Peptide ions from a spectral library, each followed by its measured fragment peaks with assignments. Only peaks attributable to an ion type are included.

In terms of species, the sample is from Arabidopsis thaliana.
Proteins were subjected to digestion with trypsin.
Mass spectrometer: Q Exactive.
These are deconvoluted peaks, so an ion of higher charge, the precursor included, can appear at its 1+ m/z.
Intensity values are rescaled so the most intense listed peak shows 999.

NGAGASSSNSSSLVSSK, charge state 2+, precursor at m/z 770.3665
172.071(111) b2
215.113(76) a3
226.081(55) b3-NH3
243.108(121) b3
321.175(217) y3
354.139(91) b5-NH3
420.243(46) y4
707.388(53) y7
908.465(192) y9
995.495(345) y10
1082.527(405) y11
1169.558(999) y12
1240.594(83) y13
1297.607(885) y14
Conf.: very high